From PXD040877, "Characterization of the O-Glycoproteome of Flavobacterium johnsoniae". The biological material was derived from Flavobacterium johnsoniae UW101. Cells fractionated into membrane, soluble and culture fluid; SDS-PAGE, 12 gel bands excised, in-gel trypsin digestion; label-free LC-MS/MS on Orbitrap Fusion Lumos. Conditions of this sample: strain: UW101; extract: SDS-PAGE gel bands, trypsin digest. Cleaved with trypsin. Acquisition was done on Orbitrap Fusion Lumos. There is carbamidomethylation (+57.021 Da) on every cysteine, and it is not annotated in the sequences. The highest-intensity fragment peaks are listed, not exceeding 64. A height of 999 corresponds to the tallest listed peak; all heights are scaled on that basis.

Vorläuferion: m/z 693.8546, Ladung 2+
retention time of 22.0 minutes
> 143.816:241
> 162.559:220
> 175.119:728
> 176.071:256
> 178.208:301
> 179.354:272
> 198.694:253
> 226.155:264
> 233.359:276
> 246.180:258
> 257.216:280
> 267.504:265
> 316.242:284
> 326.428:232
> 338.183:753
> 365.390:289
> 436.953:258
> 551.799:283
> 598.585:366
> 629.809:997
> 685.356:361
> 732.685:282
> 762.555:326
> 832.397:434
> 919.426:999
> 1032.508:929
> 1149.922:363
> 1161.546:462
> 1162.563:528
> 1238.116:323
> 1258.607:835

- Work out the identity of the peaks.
  175.119,y1
226.155,b2
338.183,y2
629.809,y10²⁺
832.397,y6
919.426,y7
1032.508,y8
1161.546,y9
1258.607,y10

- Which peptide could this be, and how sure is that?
  KPELSHDIEYR (confidence 0.99)

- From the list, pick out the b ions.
  b2.

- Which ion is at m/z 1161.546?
  At m/z 1161.546 the ion is y9, which denotes the last 9 residues (ELSHDIEYR), charge 1+.